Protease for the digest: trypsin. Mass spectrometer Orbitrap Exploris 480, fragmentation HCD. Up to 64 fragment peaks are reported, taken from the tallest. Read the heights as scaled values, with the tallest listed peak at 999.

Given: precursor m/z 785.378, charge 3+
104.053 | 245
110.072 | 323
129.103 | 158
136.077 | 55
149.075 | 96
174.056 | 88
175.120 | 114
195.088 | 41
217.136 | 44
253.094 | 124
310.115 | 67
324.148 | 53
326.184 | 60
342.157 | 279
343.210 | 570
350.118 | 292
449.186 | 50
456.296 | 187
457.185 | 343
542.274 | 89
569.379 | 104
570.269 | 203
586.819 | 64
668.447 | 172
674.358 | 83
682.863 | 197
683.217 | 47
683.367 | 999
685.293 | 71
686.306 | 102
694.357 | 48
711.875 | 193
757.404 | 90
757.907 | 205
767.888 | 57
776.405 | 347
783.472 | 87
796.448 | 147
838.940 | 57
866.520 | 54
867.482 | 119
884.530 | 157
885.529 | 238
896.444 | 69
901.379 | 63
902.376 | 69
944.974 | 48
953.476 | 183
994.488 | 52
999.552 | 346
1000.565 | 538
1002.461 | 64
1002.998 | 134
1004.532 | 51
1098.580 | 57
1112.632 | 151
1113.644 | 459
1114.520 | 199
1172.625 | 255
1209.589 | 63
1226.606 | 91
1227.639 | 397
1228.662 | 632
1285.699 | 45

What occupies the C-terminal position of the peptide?
Lysine (K).

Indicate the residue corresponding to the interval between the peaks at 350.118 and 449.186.
The gap amounts to 99.068; the matching residue is valine (V) at residue mass 99.068.

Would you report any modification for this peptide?
Yes, the peptide has oxidation on M1 and oxidation on W2.

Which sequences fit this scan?
M[Oxidation]W[Oxidation]VNDYNNLPAHAPFGGYKK - fairly confident, 90%

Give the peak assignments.
110.072,immonium H
350.118,b2
1172.625,y11
104.053,immonium M
953.476,y17 2+
129.103,y1-H2O
796.448,y7
1002.998,y18 2+
867.482,y8
757.404,y14 2+
896.444,y16 2+
586.819,y11 2+
838.940,y15 2+
136.077,immonium Y
994.488,y18-NH3 2+
1004.532,y9
449.186,b3
1285.699,y12

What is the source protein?
Aldehyde dehydrogenase B (DEACI_0771, A0A8S0WW96), residues 439 to 458.

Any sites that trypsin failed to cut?
n = 1; after K19.

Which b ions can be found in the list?
b2 and b3.